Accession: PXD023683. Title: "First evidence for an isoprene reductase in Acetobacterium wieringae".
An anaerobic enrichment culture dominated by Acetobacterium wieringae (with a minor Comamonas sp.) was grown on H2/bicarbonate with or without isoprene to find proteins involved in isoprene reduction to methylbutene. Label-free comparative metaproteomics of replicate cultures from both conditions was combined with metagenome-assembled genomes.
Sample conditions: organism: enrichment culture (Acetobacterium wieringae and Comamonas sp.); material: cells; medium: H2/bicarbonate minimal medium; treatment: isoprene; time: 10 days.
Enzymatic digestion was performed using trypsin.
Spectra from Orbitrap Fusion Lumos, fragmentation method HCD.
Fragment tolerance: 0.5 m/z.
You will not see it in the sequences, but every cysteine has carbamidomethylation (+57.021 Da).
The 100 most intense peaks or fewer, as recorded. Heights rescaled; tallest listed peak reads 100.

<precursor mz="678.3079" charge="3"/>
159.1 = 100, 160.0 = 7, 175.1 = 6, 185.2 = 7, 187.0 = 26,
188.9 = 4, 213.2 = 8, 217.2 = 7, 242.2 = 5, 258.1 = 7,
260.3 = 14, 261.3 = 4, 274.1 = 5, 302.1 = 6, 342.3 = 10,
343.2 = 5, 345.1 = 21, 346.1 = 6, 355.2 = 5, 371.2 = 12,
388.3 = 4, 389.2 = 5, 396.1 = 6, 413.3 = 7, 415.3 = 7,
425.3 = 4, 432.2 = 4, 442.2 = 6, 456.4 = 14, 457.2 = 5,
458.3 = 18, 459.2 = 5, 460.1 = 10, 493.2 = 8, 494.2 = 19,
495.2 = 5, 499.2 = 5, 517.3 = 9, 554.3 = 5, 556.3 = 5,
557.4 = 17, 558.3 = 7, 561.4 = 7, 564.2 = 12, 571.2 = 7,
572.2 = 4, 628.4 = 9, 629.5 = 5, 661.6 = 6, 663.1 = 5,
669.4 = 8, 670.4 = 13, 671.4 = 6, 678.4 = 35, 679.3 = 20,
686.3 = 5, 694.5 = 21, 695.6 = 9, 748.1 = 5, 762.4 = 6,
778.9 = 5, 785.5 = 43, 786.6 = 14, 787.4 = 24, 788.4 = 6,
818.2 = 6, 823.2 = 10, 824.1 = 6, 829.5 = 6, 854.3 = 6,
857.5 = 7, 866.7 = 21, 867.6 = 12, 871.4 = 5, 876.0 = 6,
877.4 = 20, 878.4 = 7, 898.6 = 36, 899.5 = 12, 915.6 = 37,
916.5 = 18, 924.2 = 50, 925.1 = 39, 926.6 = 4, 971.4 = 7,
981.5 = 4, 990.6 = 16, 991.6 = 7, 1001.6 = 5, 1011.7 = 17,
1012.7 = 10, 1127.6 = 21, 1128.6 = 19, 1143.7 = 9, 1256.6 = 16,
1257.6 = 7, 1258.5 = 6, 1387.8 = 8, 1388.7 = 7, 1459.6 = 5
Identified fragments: imm(W) 159.1 | b2+ 187.0 | y2+ 260.3 | a3+ 274.1 | b3+ 302.1 | b4-H2O+ or y3-NH3+ 371.2 | y3+ 388.3 | b4+ 389.2 | a5+ 432.2 | b5+ 460.1 | y4+ 517.3 | y9++ 564.2 | y11++ 694.5 | y6+ 762.4 | y12++ 787.4 | y13++ or b14++ 823.2 | y14++ 866.7 | y7+ 877.4 | y15++ 924.2 | y8+ 990.6 | y8+ iso1 991.6 | y9+ 1127.6 | y10+ 1256.6 | y10+ iso1 1257.6 | y11+ 1387.8 | y11+ iso1 1388.7
Potential peptides: {"SVDSAWMEHIDNMEQLK": 0.99}
Formula: C86H133N23O30S2; Mass error: -0.6 ppm; Share of listed intensity explained: 37%; Measured neutral mass: 2031.902 Da; Order not fixed by the main ion series: S1-V2, N12-M13, L16-K17